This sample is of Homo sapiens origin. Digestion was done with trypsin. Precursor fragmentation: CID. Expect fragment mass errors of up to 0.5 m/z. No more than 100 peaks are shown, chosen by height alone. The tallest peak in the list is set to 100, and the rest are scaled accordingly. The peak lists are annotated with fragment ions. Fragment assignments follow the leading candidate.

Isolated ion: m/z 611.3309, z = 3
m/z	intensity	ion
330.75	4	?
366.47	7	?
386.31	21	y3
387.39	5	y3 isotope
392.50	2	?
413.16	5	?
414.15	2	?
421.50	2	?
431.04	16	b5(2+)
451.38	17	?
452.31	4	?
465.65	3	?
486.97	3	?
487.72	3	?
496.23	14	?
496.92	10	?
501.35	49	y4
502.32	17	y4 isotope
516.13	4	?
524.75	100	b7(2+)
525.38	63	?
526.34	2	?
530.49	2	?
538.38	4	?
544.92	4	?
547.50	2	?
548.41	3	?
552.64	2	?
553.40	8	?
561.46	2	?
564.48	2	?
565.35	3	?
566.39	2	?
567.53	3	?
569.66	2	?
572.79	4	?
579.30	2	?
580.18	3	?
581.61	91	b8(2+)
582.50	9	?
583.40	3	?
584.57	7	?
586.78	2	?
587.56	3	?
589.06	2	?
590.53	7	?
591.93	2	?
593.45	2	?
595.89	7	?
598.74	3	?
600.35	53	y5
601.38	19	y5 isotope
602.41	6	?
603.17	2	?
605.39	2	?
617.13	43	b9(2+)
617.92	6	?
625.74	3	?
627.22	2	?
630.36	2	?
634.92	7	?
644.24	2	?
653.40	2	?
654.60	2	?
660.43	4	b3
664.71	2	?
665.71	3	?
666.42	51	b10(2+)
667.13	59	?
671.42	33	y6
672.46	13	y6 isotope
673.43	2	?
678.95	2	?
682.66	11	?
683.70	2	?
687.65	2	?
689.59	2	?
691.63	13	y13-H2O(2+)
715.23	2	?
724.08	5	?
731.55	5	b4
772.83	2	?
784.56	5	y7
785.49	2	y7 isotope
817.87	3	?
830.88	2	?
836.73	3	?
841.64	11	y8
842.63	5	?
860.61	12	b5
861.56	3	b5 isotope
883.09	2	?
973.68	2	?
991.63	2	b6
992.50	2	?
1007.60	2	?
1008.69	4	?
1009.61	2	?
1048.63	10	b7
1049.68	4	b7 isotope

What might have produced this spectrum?
[TMTpro]-QNLAEMGLAVDPNR
Match probability: 99%
Other contenders: none

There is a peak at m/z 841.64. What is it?
m/z 841.64 is assigned as y8, that is, the last 8 residues (GLAVDPNR), charge 1+.

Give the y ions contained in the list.
y3, y4, y5, y6, y7 and y8.

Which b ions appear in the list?
b3, b4, b5, b6, b7, b8, b9 and b10.